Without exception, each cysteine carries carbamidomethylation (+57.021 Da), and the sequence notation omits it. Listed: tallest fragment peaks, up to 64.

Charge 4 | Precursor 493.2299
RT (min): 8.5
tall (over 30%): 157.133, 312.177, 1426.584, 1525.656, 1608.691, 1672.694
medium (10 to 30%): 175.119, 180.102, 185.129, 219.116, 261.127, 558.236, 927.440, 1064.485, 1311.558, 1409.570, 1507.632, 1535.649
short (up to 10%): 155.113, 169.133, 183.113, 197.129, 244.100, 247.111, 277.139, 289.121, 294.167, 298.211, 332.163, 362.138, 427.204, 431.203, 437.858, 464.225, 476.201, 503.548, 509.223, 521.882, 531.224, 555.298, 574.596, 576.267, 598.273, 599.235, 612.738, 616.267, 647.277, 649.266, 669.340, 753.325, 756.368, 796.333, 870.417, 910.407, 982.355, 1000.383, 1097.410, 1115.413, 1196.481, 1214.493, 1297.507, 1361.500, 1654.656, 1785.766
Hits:
#1 LAIM[+15.9949]VDCSHGNSNKDHR - 0.99
Modified residues: oxidation on M4 | Calculated mass: 1968.8894 Da | Matched intensity: 81% | From protein: Phospho-2-dehydro-3-deoxyheptonate aldolase (SMACR_03269, A0A8S9A1B4) | Residues: 267-283 | Precursor neutral mass: 1968.890 Da | Order not shown by the fragments: L1-A2
Assigned peaks: 157.133 is a2, 175.119 is y1, 185.129 is b2, 219.116 is internal M[+15.9949]V-28, 247.111 is internal M[+15.9949]V, 261.127 is internal IM[+15.9949], 294.167 is y2-18, 298.211 is b3, 312.177 is y2, 332.163 is internal AIM[+15.9949], 362.138 is internal M[+15.9949]VD, 427.204 is y3, 437.858 is y11^3+, 464.225 is y8^2+, 476.201 is y12^3+, 509.223 is y13^3+, 555.298 is y4, 558.236 is y14^3+, 576.267 is y10^2+, 647.277 is y11-18^2+, 669.340 is y5, 756.368 is y6, 870.417 is y7, 910.407 is y8-17, 927.440 is y8, 1064.485 is y9, 1311.558 is y11, 1409.570 is y12-17, 1426.584 is y12, 1507.632 is y13-18, 1525.656 is y13, 1608.691 is y14-64, 1672.694 is y14, 1785.766 is y15

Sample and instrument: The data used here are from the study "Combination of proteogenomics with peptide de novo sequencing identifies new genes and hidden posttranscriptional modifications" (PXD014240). This sample is of Sordaria macrospora origin. The sample: strain: R19027 (wild type); genotype: wild type; genome: PRJNA391581; material: mycelium; time: 7 days; medium: BMM liquid medium; method: trypsin digestion, pH 8. The peptides result from digestion with trypsin.